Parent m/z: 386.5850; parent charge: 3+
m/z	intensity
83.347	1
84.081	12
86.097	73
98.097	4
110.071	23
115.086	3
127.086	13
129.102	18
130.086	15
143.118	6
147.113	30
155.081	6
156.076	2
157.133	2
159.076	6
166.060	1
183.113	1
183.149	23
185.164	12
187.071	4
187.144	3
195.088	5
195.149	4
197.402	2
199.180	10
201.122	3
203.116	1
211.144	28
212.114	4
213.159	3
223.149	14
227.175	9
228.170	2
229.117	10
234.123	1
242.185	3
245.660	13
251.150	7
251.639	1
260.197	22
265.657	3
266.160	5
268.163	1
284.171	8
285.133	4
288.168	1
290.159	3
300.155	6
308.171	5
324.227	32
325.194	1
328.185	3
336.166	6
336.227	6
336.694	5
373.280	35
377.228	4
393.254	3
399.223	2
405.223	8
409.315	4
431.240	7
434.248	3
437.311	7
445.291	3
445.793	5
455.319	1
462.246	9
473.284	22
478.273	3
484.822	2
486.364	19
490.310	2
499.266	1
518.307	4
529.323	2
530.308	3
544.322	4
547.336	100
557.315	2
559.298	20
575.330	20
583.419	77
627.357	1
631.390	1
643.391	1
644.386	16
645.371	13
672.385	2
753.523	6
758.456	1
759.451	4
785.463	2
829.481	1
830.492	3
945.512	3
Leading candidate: GPLHGIPILLK
Estimated probability: 0.99
Modified residues: none
Elemental formula: C56H96N14O12
Precursor error: -0.0 ppm
Bond coverage: 9 of 10
Protein match: Amidase domain-containing protein (SMACR_00502, A0A8S9A442)
Organism: Sordaria macrospora
Observed mass: 1156.733 Da
Order taken from the database: G1-P2
Ion assignments:
84.081,imm(K-17)
86.097,imm(L/I)
110.071,imm(H)
127.086,a2
129.102,y1-18
130.086,y1-17
147.113,y1
155.081,b2
183.149,internal-PL-28
187.144,y3^2
195.088,internal-HG
199.180,internal-IL-28
203.116,b4^2
211.144,internal-PL
227.175,internal-IL
242.185,y2-18
251.150,internal-LH
260.197,y2
268.163,b3
288.168,b6^2
308.171,internal-LHG
324.227,internal-IPI
336.694,b7^2
373.280,y3
377.228,a4
405.223,b4
434.248,a5
437.311,internal-IPIL
445.793,y8^2
462.246,b5
486.364,y4
518.307,internal-PLHGI
547.336,a6
557.315,b6-18
575.330,b6
583.419,y5
644.386,a7
672.385,b7
753.523,y7
785.463,b8
Another precursor seems to contribute: VLDAITLFHK/3 at m/z 386.23, with b2 213.159, y2 284.171, b3 328.185, b4 399.223, y3 431.240, y4 544.322, y5 645.371, y6 758.456

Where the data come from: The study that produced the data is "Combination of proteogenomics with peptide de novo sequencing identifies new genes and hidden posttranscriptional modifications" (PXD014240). Sampled organism(s): Sordaria macrospora. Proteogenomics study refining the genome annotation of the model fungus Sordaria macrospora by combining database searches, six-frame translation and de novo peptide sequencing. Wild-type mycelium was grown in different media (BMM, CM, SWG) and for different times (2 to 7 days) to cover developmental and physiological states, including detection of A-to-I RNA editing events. Recorded for this sample: strain: R19027 (wild type); genotype: wild type; genome: PRJNA391581; material: mycelium; time: 7 days; medium: BMM liquid medium; method: trypsin digestion, pH 8. Proteins were subjected to digestion with trypsin.